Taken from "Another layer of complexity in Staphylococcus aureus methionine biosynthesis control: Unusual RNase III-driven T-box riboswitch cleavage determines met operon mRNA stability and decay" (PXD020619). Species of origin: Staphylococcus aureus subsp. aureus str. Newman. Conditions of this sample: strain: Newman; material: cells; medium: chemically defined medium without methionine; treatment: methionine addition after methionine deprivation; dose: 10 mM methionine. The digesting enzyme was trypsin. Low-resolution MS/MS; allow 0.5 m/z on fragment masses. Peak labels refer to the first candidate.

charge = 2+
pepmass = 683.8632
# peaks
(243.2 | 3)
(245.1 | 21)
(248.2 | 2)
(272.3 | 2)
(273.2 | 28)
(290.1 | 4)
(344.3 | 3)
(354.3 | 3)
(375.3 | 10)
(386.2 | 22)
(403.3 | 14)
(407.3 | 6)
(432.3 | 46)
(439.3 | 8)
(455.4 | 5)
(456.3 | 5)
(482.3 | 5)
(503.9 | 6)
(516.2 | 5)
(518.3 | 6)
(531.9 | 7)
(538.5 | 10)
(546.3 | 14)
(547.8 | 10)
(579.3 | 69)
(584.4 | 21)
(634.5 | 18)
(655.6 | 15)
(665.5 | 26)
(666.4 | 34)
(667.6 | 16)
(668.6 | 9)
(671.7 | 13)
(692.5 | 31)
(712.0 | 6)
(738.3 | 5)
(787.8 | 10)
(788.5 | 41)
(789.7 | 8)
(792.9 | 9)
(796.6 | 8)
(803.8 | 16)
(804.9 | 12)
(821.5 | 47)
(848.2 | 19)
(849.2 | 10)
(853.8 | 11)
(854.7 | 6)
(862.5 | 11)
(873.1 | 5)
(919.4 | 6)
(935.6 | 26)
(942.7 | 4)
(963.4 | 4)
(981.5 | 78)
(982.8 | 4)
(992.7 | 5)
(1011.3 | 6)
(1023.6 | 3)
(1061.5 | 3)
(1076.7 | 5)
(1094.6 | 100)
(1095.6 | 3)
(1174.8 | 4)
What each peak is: {"y3 +SIR": 375.3, "y4 +G": 432.3, "y5 +F": 579.3, "y5++": 290.1, "y6 +I": 692.5, "y7 +E": 821.5, "y8 +C[Carbamidomethyl]": 981.5, "y9 +L": 1094.6, "y9++": 547.8, "b2 +[Delta:H(2)C(2)]-VF": 273.2, "b3 +L": 386.2, "b4 +C[Carbamidomethyl]": 546.3, "b6 +EI": 788.5, "b7 +F": 935.6, "y8-H2O": 963.4, "y9-H2O": 1076.7, "b9-H2O": 1061.5, "b10-H2O": 1174.8, "a2": 245.1, "a4": 518.3, "y9 iso1": 1095.6}
Proposed sequence: [Delta:H(2)C(2)]-VFLC[Carbamidomethyl]EIFGSIR [leaning, 80%]
Measured neutral mass: 1365.712 Da